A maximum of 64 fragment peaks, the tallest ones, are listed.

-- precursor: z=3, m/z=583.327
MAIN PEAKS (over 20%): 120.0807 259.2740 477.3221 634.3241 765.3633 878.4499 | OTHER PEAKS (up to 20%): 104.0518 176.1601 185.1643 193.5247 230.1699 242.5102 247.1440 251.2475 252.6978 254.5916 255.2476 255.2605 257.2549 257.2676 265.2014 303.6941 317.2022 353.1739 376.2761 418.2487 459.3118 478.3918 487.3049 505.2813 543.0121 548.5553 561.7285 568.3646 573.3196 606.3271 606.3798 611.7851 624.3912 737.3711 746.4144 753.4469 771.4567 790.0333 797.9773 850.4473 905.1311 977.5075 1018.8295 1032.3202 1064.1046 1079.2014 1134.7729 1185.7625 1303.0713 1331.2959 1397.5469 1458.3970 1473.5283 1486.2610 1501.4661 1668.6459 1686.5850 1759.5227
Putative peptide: (tmt)-STSEMLVFFTK(tmt)
Reliability: confident, 99%
Chemical formula: C75[13C]8H132N14[15N]2O22S | Share of listed intensity explained: 66% | Precursor neutral mass: 1746.959 Da
What each peak is:
mz,ion
104.0518,imm(M)
120.0807,imm(F)
230.1699,tag ion
247.1440,int(VF)
303.6941,y3-H2O++
317.2022,b1
376.2761,y1
418.2487,b2
459.3118,y2-H2O
477.3221,y2
505.2813,b3
606.3271,a4
606.3798,y3-H2O
624.3912,y3
634.3241,b4
737.3711,a5
753.4469,y4-H2O
765.3633,b5
771.4567,y4
850.4473,a6
878.4499,b6
977.5075,b7

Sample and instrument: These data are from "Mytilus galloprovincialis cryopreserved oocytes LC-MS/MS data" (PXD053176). The sample originates from Mytilus galloprovincialis. The study tests how two cryoprotectants, dimethyl sulfoxide and ethylene glycol, affect Mediterranean mussel oocytes, either alone with flash freezing or followed by monitored slow freezing, against seawater controls. Oocytes from four females were split into five treatments. The 20 samples were TMT-labelled and pooled, so each run holds a mix of conditions. Digestion of the proteins employed trypsin. The experiment used LTQ Orbitrap Elite as its mass spectrometer.